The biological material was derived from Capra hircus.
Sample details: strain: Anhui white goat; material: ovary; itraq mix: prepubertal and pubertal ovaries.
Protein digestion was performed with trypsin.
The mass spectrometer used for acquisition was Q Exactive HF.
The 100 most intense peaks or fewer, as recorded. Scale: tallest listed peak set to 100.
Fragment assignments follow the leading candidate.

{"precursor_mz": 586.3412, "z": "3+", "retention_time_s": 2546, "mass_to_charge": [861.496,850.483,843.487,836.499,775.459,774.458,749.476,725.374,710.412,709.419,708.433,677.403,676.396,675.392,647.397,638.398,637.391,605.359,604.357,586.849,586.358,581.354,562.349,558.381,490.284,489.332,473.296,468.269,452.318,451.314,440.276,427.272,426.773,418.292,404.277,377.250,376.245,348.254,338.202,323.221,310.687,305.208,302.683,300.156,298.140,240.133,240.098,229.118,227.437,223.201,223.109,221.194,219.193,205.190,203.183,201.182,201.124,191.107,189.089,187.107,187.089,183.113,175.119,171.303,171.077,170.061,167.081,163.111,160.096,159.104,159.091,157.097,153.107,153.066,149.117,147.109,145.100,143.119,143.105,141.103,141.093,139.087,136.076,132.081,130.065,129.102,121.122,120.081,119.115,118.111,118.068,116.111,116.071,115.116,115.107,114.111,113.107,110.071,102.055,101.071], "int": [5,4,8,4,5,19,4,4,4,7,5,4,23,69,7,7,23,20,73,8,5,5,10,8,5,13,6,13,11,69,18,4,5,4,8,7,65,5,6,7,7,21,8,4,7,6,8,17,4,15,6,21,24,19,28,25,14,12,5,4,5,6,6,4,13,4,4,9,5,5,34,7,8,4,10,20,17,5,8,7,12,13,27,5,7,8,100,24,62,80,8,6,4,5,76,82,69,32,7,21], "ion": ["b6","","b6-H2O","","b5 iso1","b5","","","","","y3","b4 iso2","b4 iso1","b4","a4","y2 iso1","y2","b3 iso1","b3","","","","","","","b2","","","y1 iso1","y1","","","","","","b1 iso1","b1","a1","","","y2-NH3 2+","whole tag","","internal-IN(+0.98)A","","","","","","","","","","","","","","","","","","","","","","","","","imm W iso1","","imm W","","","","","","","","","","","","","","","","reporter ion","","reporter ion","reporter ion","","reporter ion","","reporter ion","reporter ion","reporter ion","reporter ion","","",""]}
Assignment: (+304.21)-AIN(+0.98)AVSTSAWK(+304.21) (firm)
Precursor error: +2.1 ppm; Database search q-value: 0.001; Measured neutral mass: 1756.002 Da; Residues whose order the peaks leave open: T7-S8